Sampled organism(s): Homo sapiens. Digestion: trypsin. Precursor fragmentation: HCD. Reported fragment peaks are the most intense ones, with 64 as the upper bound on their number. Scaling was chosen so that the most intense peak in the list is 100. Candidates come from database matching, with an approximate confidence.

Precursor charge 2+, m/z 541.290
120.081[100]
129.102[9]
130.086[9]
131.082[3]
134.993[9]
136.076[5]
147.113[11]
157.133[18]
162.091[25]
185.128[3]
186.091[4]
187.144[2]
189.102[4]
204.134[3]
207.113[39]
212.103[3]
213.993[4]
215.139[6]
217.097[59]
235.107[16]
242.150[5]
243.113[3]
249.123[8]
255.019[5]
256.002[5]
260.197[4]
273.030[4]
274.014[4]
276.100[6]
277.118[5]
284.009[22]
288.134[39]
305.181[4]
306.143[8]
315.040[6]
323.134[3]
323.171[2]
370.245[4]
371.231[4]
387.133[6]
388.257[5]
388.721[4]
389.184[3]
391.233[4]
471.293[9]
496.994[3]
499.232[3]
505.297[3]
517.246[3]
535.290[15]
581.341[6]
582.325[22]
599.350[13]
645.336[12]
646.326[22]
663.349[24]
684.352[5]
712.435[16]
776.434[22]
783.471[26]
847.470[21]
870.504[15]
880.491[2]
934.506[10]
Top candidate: FSAIQM[Oxidation]QLK (high)
Modifications: oxidation on M6
Calculated mass: 1080.5638 Da
Cleavages seen: 8 of 8
Neutral mass: 1080.565 Da
Order not shown by the fragments: none
Matched peaks:
120.081[100] = imm F
129.102[9] = y(1)-H2O
130.086[9] = y(1)-NH3
131.082[3] = unknown
134.993[9] = unknown
136.076[5] = unknown
147.113[11] = y(1)
157.133[18] = int AI-CO
162.091[25] = unknown
185.128[3] = int AI
186.091[4] = unknown
187.144[2] = unknown
189.102[4] = unknown
204.134[3] = unknown
207.113[39] = a(2)
212.103[3] = unknown
213.993[4] = unknown
215.139[6] = unknown
217.097[59] = b(2)-H2O
235.107[16] = b(2)
242.150[5] = int IQ
243.113[3] = unknown
249.123[8] = unknown
255.019[5] = unknown
256.002[5] = unknown
260.197[4] = y(2)
273.030[4] = unknown
274.014[4] = unknown
276.100[6] = int QM[Oxidation]
277.118[5] = unknown
284.009[22] = unknown
288.134[39] = b(3)-H2O
305.181[4] = unknown
306.143[8] = b(3)
315.040[6] = unknown
323.134[3] = unknown
323.171[2] = unknown
370.245[4] = y(3)-H2O
371.231[4] = y(3)-NH3
387.133[6] = unknown
388.257[5] = y(3)
388.721[4] = y(6)++
389.184[3] = int IQM[Oxidation]
391.233[4] = unknown
471.293[9] = y(4)-CH4SO
496.994[3] = unknown
499.232[3] = unknown
505.297[3] = unknown
517.246[3] = int IQM[Oxidation]Q
535.290[15] = y(4)
581.341[6] = unknown
582.325[22] = unknown
599.350[13] = y(5)-CH4SO
645.336[12] = unknown
646.326[22] = y(5)-NH3
663.349[24] = y(5)
684.352[5] = unknown
712.435[16] = y(6)-CH4SO
776.434[22] = y(6)
783.471[26] = y(7)-CH4SO
847.470[21] = y(7)
870.504[15] = y(8)-CH4SO
880.491[2] = unknown
934.506[10] = y(8)